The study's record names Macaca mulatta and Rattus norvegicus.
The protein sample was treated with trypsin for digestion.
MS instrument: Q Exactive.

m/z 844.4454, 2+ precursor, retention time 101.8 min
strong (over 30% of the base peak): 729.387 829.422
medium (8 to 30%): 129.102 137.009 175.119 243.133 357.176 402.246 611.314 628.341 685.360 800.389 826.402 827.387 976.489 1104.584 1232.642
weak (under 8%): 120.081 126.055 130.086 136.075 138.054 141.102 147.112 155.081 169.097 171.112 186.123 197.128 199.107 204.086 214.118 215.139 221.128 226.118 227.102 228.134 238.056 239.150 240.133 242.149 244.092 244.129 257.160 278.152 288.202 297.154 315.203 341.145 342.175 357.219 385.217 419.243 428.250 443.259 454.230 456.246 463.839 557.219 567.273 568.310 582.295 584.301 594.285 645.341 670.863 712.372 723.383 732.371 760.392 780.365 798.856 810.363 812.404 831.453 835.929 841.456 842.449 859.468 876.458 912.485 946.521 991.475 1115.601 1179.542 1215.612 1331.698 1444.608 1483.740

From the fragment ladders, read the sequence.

Since the precursor at m/z 844.4454 has charge 2+, its neutral mass is 1686.876 Da.

y ions read from the C-terminal end; the starting point is water plus a proton (19.018):
y1 175.119: +156.101 = R
y2 288.202: +113.083 = L/I
y3 419.243: +131.041 = M
y5 645.341: +226.098 = a gap that may be E + P (this step gives no order)
y6 732.371: +87.030 = S
y7 829.422: +97.051 = P
y8 976.489: +147.067 = F
y9 1104.584: +128.095 = K
y10 1232.642: +128.058 = Q
y11 1331.698: +99.056 = V
Spacing between the final y ion and MH+: 356.19 = a gap (residues unknown)

b ladder as read from the N-terminus, with a proton (1.007) as the base:
b2 243.133: +242.126 = a gap that may be E + L/I, or K + N (this step gives no order)
b3 357.176: +114.043 = N
b4 456.246: +99.070 = V
b5 584.301: +128.055 = Q
b7 859.468: +275.167 = a gap that may be F + K (this step gives no order)

Combined: {242.126}NVQKFPS{226.098}MLR. These steps give only the mass of each gap. Each L may be isoleucine.

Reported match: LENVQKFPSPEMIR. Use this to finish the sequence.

The gap of 242.126 is LE, calculated 242.127.
The gap of 226.098 is PE, calculated 226.095.
Calculated mass 1686.876 Da; observed 1686.876 Da.

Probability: 0.99
Annotated peaks:
m/z 120.081: immonium F
m/z 175.119: y1
m/z 215.139: a2
m/z 243.133: b2
m/z 288.202: y2
m/z 342.175: NVQ internal
m/z 357.176: b3
m/z 419.243: y3
m/z 428.250: a4
m/z 456.246: b4
m/z 567.273: b5-NH3
m/z 584.301: b5
m/z 645.341: y5
m/z 723.383: y12^2
m/z 732.371: y6
m/z 812.404: y7-NH3
m/z 829.422: y7
m/z 835.929: prec-NH3^2
m/z 841.456: b7-H2O
m/z 842.449: b7-NH3
m/z 859.468: b7
m/z 976.489: y8
m/z 1104.584: y9
m/z 1215.612: y10-NH3
m/z 1232.642: y10
m/z 1331.698: y11